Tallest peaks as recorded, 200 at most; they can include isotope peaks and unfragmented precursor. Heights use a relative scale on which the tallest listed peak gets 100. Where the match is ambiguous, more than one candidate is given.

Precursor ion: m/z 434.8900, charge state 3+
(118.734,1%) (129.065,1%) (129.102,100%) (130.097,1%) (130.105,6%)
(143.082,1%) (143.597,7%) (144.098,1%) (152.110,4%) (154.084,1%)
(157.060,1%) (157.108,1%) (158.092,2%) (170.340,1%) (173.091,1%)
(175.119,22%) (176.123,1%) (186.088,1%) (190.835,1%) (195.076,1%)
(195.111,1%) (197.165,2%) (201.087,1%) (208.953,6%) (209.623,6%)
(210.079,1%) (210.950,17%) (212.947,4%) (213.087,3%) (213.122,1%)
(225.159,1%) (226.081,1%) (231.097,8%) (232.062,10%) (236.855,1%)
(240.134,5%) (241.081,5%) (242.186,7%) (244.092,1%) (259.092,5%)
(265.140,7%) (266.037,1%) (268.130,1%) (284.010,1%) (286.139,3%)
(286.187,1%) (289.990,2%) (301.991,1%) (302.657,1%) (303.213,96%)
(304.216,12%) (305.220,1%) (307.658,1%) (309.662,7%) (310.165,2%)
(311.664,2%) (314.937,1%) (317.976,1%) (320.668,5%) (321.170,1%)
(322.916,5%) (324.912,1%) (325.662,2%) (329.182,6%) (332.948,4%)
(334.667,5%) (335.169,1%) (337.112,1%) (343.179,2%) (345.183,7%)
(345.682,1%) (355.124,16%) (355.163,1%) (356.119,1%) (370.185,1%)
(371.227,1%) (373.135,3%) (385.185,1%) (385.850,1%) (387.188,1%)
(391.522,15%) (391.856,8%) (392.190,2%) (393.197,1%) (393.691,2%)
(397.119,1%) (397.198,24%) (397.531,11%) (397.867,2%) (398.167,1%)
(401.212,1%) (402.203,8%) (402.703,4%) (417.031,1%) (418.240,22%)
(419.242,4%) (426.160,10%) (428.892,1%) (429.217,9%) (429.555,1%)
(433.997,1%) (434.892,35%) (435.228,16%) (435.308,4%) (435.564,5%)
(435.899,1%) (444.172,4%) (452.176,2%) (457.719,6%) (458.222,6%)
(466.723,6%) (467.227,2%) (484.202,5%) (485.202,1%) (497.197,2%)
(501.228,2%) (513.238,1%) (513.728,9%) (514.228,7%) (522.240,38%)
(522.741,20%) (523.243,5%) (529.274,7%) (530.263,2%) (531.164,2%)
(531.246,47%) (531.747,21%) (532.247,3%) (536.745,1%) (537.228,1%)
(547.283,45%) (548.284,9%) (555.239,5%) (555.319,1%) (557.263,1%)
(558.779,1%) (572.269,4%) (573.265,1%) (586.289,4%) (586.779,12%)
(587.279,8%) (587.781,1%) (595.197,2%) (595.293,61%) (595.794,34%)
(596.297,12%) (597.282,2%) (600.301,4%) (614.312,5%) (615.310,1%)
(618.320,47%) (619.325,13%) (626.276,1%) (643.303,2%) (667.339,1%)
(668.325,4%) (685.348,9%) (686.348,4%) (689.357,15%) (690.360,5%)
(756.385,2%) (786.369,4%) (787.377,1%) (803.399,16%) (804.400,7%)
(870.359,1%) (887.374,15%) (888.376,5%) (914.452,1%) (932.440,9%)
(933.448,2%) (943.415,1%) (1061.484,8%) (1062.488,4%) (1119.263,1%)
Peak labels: 175.12: y1, 303.21: y2, 152.11: y2^2+, 418.24: y3, 209.62: y3^2+, 547.28: y4, 618.32: y5, 309.66: y5^2+, 689.36: y6, 345.18: y6^2+, 803.40: y7, 402.20: y7^2+, 932.44: y8, 466.72: y8^2+, 1061.48: y9, 531.25: y9^2+, 595.29: y10^2+, 397.20: y10^3+, 242.19: b2, 371.23: b3, 614.31: b5, 307.66: b5^2+, 685.35: b6, 343.18: b6^2+, 756.39: b7, 157.11: y1-H2O, 158.09: y1-NH3, 286.19: y2-NH3, 143.60: y2-NH3^2+, 401.21: y3-NH3, 529.27: y4-H2O, 265.14: y4-H2O^2+, 786.37: y7-NH3, 393.69: y7-NH3^2+, 457.72: y8-H2O^2+, 522.24: y9-H2O^2+, 586.29: y10-H2O^2+, 586.78: y10-NH3^2+, 225.16: b2-NH3, 597.28: b5-NH3, 667.34: b6-H2O, 668.33: b6-NH3, 334.67: b6-NH3^2+, 370.19: b7-NH3^2+, 428.89: precursor-H2O^3+, 429.22: precursor-NH3^3+, 434.89: precursor^3+, 143.08: AA internal, 173.09: AE-CO internal, 186.09: NA internal, 201.09: AE internal, 226.08: EN-H2O internal, 231.10: EE-CO internal, 241.08: EE-H2O internal, 244.09: EN internal, 259.09: EE internal, 355.12: EEN-H2O internal, 373.14: EEN internal, 387.19: KEE internal, 444.17: EENA internal, 501.23: KEEN internal, 144.10: y2-NH3^2+ M+1, 176.12: y1 M+1, 304.22: y2 M+1, 305.22: y2 M+2, 310.17: y5^2+ M+1, 335.17: b6-NH3^2+ M+1, 345.68: y6^2+ M+1, 397.53: y10^3+ M+1, 397.87: y10^3+ M+2, 402.70: y7^2+ M+1, 419.24: y3 M+1, 429.56: precursor-NH3^3+ M+1, 435.23: precursor^3+ M+1, 435.56: precursor^3+ M+2, 435.90: precursor^3+ M+3, 458.22: y8-H2O^2+ M+1, 467.23: y8^2+ M+1, 522.74: y9-H2O^2+ M+1, 523.24: y9-H2O^2+ M+2, 531.75: y9^2+ M+1, 532.25: y9^2+ M+2, 548.28: y4 M+1, 587.28: y10-NH3^2+ M+1, 587.78: y10-NH3^2+ M+2, 595.79: y10^2+ M+1, 596.30: y10^2+ M+2, 615.31: b5 M+1, 619.33: y5 M+1, 686.35: b6 M+1, 690.36: y6 M+1, 787.38: y7-NH3 M+1, 804.40: y7 M+1, 933.45: y8 M+1, 1062.49: y9 M+1
Match: IKEENAAEDKR 90%
Modifications: none
Monoisotopic mass: 1301.6575 Da
Error: -7.2 ppm
Share of listed intensity explained: 73%
Organism: Homo sapiens
Precursor neutral mass: 1301.648 Da

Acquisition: Derived from Homo sapiens. Fragmentation was carried out by HCD.